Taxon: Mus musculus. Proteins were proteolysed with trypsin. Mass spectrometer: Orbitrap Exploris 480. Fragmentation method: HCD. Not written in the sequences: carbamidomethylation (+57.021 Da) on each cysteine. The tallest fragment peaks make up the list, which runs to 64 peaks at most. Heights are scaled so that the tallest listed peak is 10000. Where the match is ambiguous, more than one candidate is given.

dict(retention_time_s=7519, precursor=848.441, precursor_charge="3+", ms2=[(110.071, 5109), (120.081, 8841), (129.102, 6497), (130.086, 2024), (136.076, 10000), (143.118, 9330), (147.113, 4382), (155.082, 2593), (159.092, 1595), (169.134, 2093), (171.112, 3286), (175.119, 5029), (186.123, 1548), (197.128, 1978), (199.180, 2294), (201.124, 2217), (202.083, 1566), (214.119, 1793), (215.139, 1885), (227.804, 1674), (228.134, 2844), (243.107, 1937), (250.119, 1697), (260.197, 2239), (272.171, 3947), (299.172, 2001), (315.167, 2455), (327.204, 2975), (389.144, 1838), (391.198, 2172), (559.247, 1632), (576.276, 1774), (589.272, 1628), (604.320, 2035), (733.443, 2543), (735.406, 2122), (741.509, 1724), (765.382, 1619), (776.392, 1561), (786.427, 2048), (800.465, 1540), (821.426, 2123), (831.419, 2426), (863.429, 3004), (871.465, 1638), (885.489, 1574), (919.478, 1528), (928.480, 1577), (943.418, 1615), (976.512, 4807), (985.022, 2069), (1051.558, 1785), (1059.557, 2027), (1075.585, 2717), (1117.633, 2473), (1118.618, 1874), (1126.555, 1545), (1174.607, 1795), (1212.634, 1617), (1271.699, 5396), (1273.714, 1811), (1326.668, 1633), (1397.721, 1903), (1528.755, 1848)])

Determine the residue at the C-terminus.
K, that is, lysine.

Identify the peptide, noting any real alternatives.
#1 GLQNYLNVIMANHVLSNCELLK (99%)

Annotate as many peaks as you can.
110.071 = imm H | 129.102 = y1-H2O | 130.086 = y1-NH3 | 136.076 = imm Y | 143.118 = a2 | 147.113 = y1 | 171.112 = b2 | 260.197 = y2 | 299.172 = b3 | 315.167 = int. LSN | 327.204 = int. LNV | 391.198 = int. NYL | 559.247 = b5-NH3 | 576.276 = b5 | 776.392 = y6 | 821.426 = y14²⁺ | 863.429 = y7 | 919.478 = y16-NH3²⁺ | 976.512 = y8 | 1075.585 = y9 | 1212.634 = y10 | 1326.668 = y11 | 1397.721 = y12 | 1528.755 = y13

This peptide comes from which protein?
PX domain-containing protein kinase-like protein (Pxk, Q8BX57), residues 95 to 116.

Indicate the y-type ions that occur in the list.
y1, y2, y6, y7, y8, y9, y10, y11, y12, y13 and y14.

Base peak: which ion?
m/z 136.076 is labelled imm Y, which refers to the immonium ion of tyrosine.